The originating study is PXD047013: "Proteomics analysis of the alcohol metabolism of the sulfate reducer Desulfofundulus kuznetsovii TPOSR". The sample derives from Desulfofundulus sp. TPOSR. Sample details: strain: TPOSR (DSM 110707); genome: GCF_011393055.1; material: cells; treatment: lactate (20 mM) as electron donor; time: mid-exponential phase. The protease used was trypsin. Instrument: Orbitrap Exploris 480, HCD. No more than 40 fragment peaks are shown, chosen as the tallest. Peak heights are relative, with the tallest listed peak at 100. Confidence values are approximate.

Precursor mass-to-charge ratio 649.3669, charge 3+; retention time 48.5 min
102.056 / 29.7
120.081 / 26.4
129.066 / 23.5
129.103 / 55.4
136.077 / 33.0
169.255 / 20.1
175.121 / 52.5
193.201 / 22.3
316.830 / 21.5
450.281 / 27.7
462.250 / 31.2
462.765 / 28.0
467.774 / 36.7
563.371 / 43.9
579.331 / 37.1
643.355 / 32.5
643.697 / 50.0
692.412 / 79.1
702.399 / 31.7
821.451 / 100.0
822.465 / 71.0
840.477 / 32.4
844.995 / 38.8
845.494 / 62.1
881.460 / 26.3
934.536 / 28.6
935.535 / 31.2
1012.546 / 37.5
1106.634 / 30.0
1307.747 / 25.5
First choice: EQIDRVVTALEEIFKR
Reliability: confident
Modified residues: none; Precursor mass error: +8.0 ppm; Explained intensity: 63%; Precursor neutral mass: 1945.079 Da
Matched peaks:
821.451 → y6
692.412 → y5
845.494 → y14^2+ 13C
175.121 → y1
643.697 → precursor-17^3+
563.371 → y4
844.995 → y14^2+
1012.546 → b9
467.774 → y7^2+
643.355 → precursor-18^3+
462.250 → b8-18^2+
935.535 → y7 13C
1106.634 → y9
102.056 → a1
934.536 → y7
450.281 → y3
120.081 → imm. F